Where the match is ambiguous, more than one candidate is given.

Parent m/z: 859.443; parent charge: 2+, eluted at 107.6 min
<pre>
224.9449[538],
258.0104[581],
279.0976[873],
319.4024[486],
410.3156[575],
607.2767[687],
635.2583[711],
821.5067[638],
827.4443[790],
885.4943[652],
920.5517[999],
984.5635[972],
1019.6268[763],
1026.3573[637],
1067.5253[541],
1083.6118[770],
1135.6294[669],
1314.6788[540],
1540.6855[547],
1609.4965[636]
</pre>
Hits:
- YDENLVVHDIM[+15.9949]LLK [0.90]
Modified residues: oxidation on M11
Theoretical neutral mass: 1716.8757 Da
Share of listed intensity explained: 53%
Cleavages seen: 4 of 13
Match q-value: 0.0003
From protein: Chymase (Cma1, P21844)
Residues: 102-115
Order taken from the database: Y1-D2, E3-L5, H8-K14
Annotation:
<pre>
224.9449[538] "?",
258.0104[581] "?",
279.0976[873] "b2",
319.4024[486] "?",
410.3156[575] "?",
607.2767[687] "a5",
635.2583[711] "b5",
821.5067[638] "?",
827.4443[790] "precursor-CH4SO(2+)",
885.4943[652] "y7",
920.5517[999] "y8-CH4SO",
984.5635[972] "y8",
1019.6268[763] "y9-CH4SO",
1026.3573[637] "?",
1067.5253[541] "?",
1083.6118[770] "y9",
1135.6294[669] "?",
1314.6788[540] "?",
1540.6855[547] "?",
1609.4965[636] "?"
</pre>

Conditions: Species: Mus musculus. For digestion, trypsin was used. Instrument: Orbitrap Exploris 480; fragmentation: HCD.